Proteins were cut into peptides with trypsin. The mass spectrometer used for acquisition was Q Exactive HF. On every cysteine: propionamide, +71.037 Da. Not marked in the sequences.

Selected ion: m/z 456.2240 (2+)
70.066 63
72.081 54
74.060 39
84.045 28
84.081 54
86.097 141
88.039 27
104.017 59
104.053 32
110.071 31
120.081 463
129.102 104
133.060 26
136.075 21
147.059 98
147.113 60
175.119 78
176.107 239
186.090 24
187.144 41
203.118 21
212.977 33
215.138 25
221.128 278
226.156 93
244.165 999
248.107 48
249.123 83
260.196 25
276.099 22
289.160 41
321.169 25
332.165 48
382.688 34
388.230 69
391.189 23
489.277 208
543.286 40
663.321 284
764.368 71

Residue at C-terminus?
It is arginine (R).

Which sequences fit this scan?
1) FTCTVNR	almost certain

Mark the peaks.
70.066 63 unassigned
72.081 54 immonium V
74.060 39 immonium T
84.045 28 unassigned
84.081 54 unassigned
86.097 141 unassigned
88.039 27 unassigned
104.017 59 unassigned
104.053 32 unassigned
110.071 31 unassigned
120.081 463 immonium F
129.102 104 unassigned
133.060 26 unassigned
136.075 21 unassigned
147.059 98 unassigned
147.113 60 unassigned
175.119 78 y1
176.107 239 unassigned
186.090 24 unassigned
187.144 41 unassigned
203.118 21 unassigned
212.977 33 unassigned
215.138 25 unassigned
221.128 278 a2
226.156 93 unassigned
244.165 999 unassigned
248.107 48 int. TC-CO
249.123 83 b2
260.196 25 unassigned
276.099 22 int. TC
289.160 41 y2
321.169 25 unassigned
332.165 48 y5²⁺
382.688 34 y6²⁺
388.230 69 y3
391.189 23 unassigned
489.277 208 y4
543.286 40 unassigned
663.321 284 y5
764.368 71 y6